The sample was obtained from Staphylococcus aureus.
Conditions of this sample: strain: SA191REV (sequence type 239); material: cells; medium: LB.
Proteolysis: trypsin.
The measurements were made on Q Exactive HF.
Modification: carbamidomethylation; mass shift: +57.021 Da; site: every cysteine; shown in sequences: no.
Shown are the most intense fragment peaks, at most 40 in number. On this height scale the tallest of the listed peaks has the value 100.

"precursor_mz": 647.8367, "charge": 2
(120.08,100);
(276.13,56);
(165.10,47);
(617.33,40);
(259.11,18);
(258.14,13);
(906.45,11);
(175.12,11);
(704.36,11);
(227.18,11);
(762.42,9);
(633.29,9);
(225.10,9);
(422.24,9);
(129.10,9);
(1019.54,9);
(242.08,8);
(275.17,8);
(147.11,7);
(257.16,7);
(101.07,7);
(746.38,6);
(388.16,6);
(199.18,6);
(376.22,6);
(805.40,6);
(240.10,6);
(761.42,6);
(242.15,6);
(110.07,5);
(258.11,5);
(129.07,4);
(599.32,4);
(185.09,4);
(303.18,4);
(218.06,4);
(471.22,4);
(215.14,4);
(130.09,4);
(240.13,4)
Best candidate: FQITTSPGSTQK, very strong, 99%
Chemical formula: C56H91N15O20
Mass error: +1.8 ppm
Share of listed intensity explained: 66%
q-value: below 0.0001
Neutral mass: 1293.659 Da
Peak identities: 120.08: imm(F), 276.13: b2, 617.33: y6, 259.11: b2-NH3, 258.14: y2-NH3, 906.45: y9, 704.36: y7, 129.10: y1-H2O, 1019.54: y10, 275.17: y2, 147.11: y1, 257.16: y2-H2O, 101.07: imm(Q), 376.22: y3, 805.40: y8, 242.15: int QI, 599.32: y6-H2O, 185.09: int SP, 471.22: int PGSTQ, 215.14: int IT, 130.09: y1-NH3